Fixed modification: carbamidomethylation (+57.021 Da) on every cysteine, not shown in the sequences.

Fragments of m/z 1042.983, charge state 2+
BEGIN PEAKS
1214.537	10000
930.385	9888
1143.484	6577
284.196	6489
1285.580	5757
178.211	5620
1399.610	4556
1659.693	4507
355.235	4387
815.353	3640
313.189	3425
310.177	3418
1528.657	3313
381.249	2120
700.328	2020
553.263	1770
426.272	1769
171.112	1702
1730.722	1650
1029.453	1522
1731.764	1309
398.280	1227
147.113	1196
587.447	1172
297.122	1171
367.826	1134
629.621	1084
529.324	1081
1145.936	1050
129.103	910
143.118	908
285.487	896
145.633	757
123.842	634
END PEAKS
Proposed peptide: GLLAAMENAANVDDFNEYK
P(correct): 99%
Molecular formula: C90H137N23O32S | Share of listed intensity explained: 77% | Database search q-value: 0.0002 | Protein's organism: Trichoplusia ni | Observed mass: 2083.951 Da | Order not shown by the fragments: G1-L2, N16-E17
Annotation:
y_1 +K	147.113
y_2 +Y	310.177
y_4 +NE	553.263
y_5 +F	700.328
y_6 +D	815.353
y_7 +D	930.385
y_8 +V	1029.453
y_9 +N	1143.484
y_10 +A	1214.537
y_11 +A	1285.580
y_12 +N	1399.610
y_13 +E	1528.657
y_14 +M	1659.693
y_15 +A	1730.722
b_2 +GL	171.112
b_3 +L	284.196
b_4 +A	355.235
b_5 +A	426.272
y_1-H2O	129.103
a_2	143.118

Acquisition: Organisms in this study: Spodoptera frugiperda and Trichoplusia ni. Experimental condition: strain: High Five; material: cells; extract: tryptic peptides, high pH reversed-phase prefractionated; method: MaxQuant Andromeda peak list, HCD FTMS. Peptides were produced with trypsin as the protease. Note that fragments of known charge are reported as if singly charged.